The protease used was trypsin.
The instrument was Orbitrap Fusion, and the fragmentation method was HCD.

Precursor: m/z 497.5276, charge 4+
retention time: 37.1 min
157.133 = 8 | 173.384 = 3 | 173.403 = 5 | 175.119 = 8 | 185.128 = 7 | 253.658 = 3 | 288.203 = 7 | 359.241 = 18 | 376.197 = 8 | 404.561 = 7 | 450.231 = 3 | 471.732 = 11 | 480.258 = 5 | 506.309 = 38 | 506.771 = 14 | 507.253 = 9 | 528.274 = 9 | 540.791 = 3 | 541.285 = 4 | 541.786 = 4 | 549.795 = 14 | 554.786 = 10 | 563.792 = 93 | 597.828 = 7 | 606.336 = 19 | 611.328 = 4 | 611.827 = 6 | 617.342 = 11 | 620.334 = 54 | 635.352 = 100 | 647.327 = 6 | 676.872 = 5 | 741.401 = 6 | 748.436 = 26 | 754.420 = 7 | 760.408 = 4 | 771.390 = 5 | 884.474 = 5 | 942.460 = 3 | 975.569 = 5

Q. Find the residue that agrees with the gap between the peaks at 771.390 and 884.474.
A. gap=113.084; residue=leucine or isoleucine (L/I); residue mass=113.084

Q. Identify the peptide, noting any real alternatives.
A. LATGHPGHLQNLIEFALR
Confidence: 0.99
Also possible: none

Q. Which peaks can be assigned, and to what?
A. 157.133 a2, 175.119 y1, 185.128 b2, 253.658 y4++, 288.203 y2, 359.241 y3, 376.197 b11+++, 480.258 b5, 506.309 y4, 506.771 b10++, 554.786 b11-H2O++, 563.792 b11++, 611.328 b12-H2O++, 611.827 b12-NH3++, 617.342 y5-H2O, 620.334 b12++, 635.352 y5, 647.327 PGHLQN internal, 676.872 b13++, 741.401 b14++, 748.436 y6, 754.420 y13++, 771.390 b8, 884.474 b9, 975.569 y8

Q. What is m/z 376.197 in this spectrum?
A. Ion: b11+++. m/z: 376.197. Corresponds to the first 11 residues (LATGHPGHLQN), charge 3+.